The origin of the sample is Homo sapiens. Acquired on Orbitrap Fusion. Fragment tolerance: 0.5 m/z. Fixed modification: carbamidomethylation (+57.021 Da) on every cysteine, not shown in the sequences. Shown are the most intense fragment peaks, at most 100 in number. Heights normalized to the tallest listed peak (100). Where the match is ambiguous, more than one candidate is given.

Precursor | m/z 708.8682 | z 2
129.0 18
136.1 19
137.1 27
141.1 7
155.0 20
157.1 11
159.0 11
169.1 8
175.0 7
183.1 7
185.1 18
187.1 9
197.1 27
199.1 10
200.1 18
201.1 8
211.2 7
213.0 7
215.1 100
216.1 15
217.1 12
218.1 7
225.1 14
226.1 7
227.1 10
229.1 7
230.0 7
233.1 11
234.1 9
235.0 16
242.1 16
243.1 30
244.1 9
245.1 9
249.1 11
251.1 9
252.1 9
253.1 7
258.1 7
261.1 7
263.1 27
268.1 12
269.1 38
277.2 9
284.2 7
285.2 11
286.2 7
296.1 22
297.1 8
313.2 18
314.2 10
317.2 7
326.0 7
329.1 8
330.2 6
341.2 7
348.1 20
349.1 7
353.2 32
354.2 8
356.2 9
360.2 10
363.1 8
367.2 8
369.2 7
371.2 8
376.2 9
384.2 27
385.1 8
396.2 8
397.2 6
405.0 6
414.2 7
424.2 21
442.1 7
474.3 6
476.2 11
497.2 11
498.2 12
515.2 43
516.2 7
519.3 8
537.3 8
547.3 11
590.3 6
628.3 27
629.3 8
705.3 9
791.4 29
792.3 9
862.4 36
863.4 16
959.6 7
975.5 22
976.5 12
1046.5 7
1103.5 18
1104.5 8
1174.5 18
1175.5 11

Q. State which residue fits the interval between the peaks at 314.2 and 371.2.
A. Observed 57.0, residue mass 57.0, matched to glycine (G).

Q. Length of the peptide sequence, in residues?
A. 13 residues.

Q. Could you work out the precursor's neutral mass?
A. Subtract 1.00728 from the m/z and multiply the result by 2: 1415.722 Da.

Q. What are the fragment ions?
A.
136.1 imm. Y
137.1 y1-H2O
155.0 y1
215.1 a2
225.1 b2-H2O
243.1 b2
251.1 y2-H2O
269.1 y2
296.1 b3-H2O
314.2 b3
353.2 b4-H2O
354.2 b4-H2O 13C
371.2 b4
384.2 y3
385.1 y3 13C
396.2 y6(2+)
414.2 a5
424.2 b5-H2O
442.1 b5
497.2 y4-H2O
498.2 y4-NH3
515.2 y4
516.2 y4 13C
537.3 b6-H2O
628.3 y5
629.3 y5 13C
791.4 y6
792.3 y6 13C
862.4 y7
863.4 y7 13C
975.5 y8
976.5 y8 13C
1046.5 y9
1103.5 y10
1104.5 y10 13C
1174.5 y11
1175.5 y11 13C

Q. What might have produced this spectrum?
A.
  ELAGALAYIMDNK[Label:13C(6)15N(2)]	99%

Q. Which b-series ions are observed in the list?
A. b2, b3, b4 and b5.

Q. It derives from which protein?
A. Helicase-like transcription factor (HLTF, Q14527), residues 114 to 126.

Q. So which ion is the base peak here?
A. That peak, m/z 215.1, is a2: the first 2 residues (EL), charge 1+, minus CO.